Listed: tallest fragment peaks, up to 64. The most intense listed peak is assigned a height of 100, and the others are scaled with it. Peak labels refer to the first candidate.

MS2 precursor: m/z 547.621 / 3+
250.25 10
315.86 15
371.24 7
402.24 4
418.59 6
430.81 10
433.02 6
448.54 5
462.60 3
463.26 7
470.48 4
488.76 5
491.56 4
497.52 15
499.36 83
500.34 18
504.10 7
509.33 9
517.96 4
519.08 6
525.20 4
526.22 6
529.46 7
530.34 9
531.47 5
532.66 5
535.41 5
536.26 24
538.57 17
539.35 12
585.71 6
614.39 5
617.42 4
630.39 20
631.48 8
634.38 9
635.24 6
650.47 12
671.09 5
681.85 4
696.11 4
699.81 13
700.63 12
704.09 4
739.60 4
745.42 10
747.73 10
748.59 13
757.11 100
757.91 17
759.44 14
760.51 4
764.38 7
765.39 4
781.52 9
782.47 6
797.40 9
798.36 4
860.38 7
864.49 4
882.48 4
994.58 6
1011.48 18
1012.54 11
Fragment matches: {"402.24": "y3", "499.36": "y4", "250.25": "y4++", "630.39": "y5", "315.86": "y5++", "759.44": "y6", "430.81": "y7++", "650.47": "y10++", "699.81": "y11++", "757.11": "y12++", "634.38": "b5", "781.52": "b6", "882.48": "b7", "1011.48": "b8", "764.38": "b6-NH3", "864.49": "b7-H2O", "500.34": "y4 M+1", "631.48": "y5 M+1", "760.51": "y6 M+1", "765.39": "b6-NH3 M+1", "782.47": "b6 M+1", "1012.54": "b8 M+1"}
Proposed sequence: KNVEYFTEMPVRK (99%)
Formula: C74H117N19O21S; Theoretical neutral mass: 1639.8392 Da; Share of listed intensity explained: 55%; Cleavages seen: 9 of 12; Taxon: Staphylococcus aureus

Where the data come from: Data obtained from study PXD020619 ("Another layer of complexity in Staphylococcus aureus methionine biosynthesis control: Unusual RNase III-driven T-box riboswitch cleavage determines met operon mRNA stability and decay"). Organism(s): Staphylococcus aureus subsp. aureus str. Newman. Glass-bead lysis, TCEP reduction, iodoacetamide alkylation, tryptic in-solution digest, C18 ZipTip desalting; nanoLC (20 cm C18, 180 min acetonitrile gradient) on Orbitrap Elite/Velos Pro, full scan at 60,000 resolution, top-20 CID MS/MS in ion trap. Protease used: trypsin. Fragmentation method: CID. The fragment scans are low resolution (about ±0.5 m/z).